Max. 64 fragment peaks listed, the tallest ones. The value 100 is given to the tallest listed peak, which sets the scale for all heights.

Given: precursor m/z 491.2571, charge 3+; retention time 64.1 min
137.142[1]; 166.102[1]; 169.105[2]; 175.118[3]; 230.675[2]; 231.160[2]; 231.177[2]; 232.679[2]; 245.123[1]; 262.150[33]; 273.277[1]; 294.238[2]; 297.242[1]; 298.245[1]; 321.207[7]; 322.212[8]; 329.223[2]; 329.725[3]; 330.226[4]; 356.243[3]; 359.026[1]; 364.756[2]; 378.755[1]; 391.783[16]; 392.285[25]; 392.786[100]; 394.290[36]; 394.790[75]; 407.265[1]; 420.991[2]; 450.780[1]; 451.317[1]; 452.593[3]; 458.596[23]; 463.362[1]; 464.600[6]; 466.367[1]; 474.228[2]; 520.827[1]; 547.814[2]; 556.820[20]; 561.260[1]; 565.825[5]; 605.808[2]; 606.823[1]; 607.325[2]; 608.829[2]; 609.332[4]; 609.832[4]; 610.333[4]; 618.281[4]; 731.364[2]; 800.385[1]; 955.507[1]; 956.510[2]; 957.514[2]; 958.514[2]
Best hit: [+304.2071]-RLS[+79.9663]LGSPDSR [near certain]
Modifications: a TMTpro tag on the N-terminus and phosphorylation on S3
Intensity explained: 24%
Cleavages seen: 7 of 9
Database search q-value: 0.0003
Order not shown by the fragments: L2-S3, P7-D8
Annotated peaks: 175.118 [y1], 262.150 [y2], 474.228 [y4], 561.260 [y5], 618.281 [y6], 731.364 [y7], 231.160 [b1²⁺], 605.808 [b8²⁺], 245.123 [y2-NH3], 800.385 [y8-H3PO4], 322.212 [b3-H3PO4²⁺], 378.755 [b4-H3PO4²⁺], 407.265 [b5-H3PO4²⁺], 450.780 [b6-H3PO4²⁺], 556.820 [b8-H3PO4²⁺], 458.596 [prec-H3PO4³⁺]

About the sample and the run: Sample details: fraction: 1. Digestion: trypsin. Fragmentation mode: HCD.